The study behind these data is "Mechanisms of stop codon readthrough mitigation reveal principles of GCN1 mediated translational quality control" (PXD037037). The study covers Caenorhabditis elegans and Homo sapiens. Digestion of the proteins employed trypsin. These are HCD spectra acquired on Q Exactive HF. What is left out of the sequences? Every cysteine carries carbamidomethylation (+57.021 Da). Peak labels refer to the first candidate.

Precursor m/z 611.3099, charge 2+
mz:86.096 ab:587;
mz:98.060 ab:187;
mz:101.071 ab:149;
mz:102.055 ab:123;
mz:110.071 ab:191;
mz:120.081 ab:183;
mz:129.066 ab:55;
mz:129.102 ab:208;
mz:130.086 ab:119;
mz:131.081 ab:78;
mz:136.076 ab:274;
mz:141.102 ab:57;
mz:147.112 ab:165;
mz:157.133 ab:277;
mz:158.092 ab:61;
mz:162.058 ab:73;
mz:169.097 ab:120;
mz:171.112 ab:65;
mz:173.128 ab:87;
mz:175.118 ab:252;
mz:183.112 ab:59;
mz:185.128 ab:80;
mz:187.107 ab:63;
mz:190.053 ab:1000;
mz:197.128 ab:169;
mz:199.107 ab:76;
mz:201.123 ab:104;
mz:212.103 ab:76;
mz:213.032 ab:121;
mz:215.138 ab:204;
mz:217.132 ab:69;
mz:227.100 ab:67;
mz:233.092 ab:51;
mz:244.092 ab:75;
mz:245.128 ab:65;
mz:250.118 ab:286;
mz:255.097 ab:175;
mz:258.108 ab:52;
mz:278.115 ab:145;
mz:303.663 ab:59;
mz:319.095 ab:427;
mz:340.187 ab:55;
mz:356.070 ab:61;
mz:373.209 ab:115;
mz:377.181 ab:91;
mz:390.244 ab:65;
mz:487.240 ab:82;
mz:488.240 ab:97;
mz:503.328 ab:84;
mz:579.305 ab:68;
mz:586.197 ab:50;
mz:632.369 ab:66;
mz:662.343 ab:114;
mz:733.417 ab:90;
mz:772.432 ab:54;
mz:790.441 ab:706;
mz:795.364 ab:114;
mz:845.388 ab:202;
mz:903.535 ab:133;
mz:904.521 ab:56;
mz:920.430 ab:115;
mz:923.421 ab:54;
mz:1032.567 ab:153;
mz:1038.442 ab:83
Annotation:
147.112  y_1
390.244  y_3
503.328  y_4
632.369  y_5
733.417  y_6
790.441  y_7
1032.567  y_9
190.053  b_1
319.095  b_2
129.102  y_1-18
130.086  y_1-17
772.432  y_7-18
255.097  b_2-64
162.058  a_1
86.096  L/I immonium
102.055  E immonium
Putative peptide: [Acetyl]-M[Oxidation]EIGTEISRK
How sure: 0.99
Molecular formula: C50H88N14O19S; Precursor mass error: -1.5 ppm; Explained intensity: 43%; From protein: Zinc finger CCCH domain-containing protein 14 (ZC3H14, Q6PJT7); Protein's organism: Homo sapiens; Stretches of unproven order: S8-R9